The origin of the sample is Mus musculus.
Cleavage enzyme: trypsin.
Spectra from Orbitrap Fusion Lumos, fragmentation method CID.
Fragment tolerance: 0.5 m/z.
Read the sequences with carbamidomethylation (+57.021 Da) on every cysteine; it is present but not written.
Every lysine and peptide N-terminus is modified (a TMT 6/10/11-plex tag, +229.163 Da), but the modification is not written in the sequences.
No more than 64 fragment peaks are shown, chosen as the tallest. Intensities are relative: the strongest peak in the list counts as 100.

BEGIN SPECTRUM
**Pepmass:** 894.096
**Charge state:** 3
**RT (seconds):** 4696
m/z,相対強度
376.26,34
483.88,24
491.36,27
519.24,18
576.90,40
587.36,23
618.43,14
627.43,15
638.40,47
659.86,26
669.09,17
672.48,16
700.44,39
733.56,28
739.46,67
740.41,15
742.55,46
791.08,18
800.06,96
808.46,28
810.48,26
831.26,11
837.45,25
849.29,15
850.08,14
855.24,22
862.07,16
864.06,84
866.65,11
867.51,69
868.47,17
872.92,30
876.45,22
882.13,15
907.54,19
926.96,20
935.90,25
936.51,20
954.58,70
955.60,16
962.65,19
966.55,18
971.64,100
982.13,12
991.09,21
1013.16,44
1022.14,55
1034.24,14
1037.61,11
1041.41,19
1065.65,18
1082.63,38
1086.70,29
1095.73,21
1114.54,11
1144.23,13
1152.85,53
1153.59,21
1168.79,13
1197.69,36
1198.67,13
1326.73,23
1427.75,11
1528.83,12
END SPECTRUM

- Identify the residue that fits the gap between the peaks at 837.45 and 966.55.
  The residue mass of glutamate (E) is 129.04, which matches the gap of 129.10.

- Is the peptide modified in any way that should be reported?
  No, nothing to report.

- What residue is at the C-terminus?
  K, lysine.

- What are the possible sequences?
    DNQIHEADTTEDQSGATFDK: confident

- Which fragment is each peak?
  376.26 → y1
491.36 → y2
638.40 → y3
739.46 → y4
810.48 → y5
867.51 → y6
954.58 → y7
1082.63 → y8
1197.69 → y9
1326.73 → y10
1427.75 → y11
1528.83 → y12
991.09 → y16^2
1168.79 → y19^2
587.36 → b3
700.44 → b4
837.45 → b5
966.55 → b6
483.88 → b6^2
1037.61 → b7
519.24 → b7^2
576.90 → b8^2
627.43 → b9^2
742.55 → b11^2
800.06 → b12^2
864.06 → b13^2
907.54 → b14^2
935.90 → b15^2
971.64 → b16^2
1022.14 → b17^2
1095.73 → b18^2
1152.85 → b19^2
982.13 → y16-18^2
669.09 → b10-18^2
733.56 → b11-18^2
791.08 → b12-18^2
926.96 → b15-18^2
962.65 → b16-18^2
1013.16 → b17-18^2
1086.70 → b18-18^2
1144.23 → b19-18^2
672.48 → a4
740.41 → y4 13C
868.47 → y6 13C
955.60 → y7 13C
1198.67 → y9 13C

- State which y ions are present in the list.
  y1, y2, y3, y4, y5, y6, y7, y8, y9, y10, y11, y12, y16 and y19.

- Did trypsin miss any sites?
  It has none.

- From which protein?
  Sodium/potassium-transporting ATPase subunit alpha-2 (Atp1a2, Q6PIE5), residues 392 to 411.